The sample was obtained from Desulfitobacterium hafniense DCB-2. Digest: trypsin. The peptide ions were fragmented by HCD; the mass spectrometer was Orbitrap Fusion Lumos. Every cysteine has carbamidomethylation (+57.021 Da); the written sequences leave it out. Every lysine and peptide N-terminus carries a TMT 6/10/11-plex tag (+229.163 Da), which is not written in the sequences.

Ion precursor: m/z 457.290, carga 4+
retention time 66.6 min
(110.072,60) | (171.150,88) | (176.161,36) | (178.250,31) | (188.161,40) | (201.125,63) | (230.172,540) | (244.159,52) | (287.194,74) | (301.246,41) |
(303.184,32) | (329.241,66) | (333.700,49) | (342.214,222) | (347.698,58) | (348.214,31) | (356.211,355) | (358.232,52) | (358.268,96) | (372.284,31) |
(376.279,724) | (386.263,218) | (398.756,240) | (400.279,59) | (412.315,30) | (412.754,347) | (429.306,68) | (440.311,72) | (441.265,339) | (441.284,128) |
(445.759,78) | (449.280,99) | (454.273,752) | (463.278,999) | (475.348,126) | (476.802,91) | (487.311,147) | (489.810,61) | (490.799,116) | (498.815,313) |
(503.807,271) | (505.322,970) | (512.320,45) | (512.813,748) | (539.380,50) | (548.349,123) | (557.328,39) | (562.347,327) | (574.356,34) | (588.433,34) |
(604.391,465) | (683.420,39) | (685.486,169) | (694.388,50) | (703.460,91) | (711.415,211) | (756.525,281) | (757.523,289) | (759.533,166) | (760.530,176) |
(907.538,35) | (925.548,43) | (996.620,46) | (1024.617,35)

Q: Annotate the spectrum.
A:
* 110.072 = imm(H)
* 201.125 = int(TV)
* 230.172 = intact tag
* 244.159 = y2-18(2+)
* 342.214 = b7(3+)
* 347.698 = b4-17(2+)
* 356.211 = b4(2+)
* 358.268 = y1-18
* 376.279 = y1
* 412.754 = b5(2+)
* 441.284 = b10(3+)
* 454.273 = b6-18(2+)
* 463.278 = b6(2+)
* 487.311 = y2-18
* 503.807 = b7-18(2+)
* 505.322 = y2
* 512.813 = b7(2+)
* 557.328 = b3-17
* 562.347 = b8(2+)
* 574.356 = b3
* 604.391 = y3
* 683.420 = a4
* 694.388 = b4-17
* 703.460 = y4
* 711.415 = b4
* 907.538 = b6-18
* 925.548 = b6
* 996.620 = a7
* 1024.617 = b7

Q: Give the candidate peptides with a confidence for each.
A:
#1 RTSHITVVVVEK | 99%

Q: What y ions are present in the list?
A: y1, y2, y3 and y4.

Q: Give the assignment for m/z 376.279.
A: m/z 376.279 is y1: the last residue (K), charge 1+.

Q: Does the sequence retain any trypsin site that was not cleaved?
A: 1: after R1.